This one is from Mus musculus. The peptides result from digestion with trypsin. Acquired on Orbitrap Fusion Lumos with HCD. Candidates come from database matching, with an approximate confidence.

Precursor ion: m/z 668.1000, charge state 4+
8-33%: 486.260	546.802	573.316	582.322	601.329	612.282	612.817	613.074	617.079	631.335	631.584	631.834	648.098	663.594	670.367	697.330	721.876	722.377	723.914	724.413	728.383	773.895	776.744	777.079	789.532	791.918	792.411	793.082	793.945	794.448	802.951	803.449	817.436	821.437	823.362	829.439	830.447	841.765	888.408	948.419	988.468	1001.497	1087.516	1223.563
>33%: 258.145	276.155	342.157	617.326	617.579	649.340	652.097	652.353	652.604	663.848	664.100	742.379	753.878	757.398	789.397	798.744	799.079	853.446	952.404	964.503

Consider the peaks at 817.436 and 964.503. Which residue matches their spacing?
Spacing 147.067 -> phenylalanine (F), residue mass 147.068.

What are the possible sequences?
FGHTKVFFKAGLLGTLEEM[+15.9949]RDEK
Certainty: confident

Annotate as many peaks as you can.
276.155: y2+, 823.362: y6+, 952.404: y7+, 1223.563: y10+, 612.282: y10++, 753.878: y13++, 789.397: y14++, 853.446: y15++, 776.744: y20+++, 617.079: y21++++, 631.335: y22++++, 342.157: b3+, 670.367: b6+, 817.436: b7+, 964.503: b8+, 546.802: b9++, 582.322: b10++, 723.914: b13++, 802.951: b15++, 798.744: b21+++, 841.765: b22+++, 258.145: y2-H2O+, 888.408: y7-CH4SO+, 721.876: y13-CH4SO++, 757.398: y14-CH4SO++, 652.353: b6-H2O+, 573.316: b10-H2O++, 793.945: b15-H2O++, 652.097: parent-CH4SO++++, 663.594: parent-H2O++++, 663.848: parent-NH3++++, 617.326: y21++++ iso1, 617.579: y21++++ iso2, 631.584: y22++++ iso1, 631.834: y22++++ iso2, 664.100: parent-NH3++++ iso1, 722.377: y13-CH4SO++ iso1, 724.413: b13++ iso1, 777.079: y20+++ iso1, 794.448: b15-H2O++ iso1, 799.079: b21+++ iso1, 803.449: b15++ iso1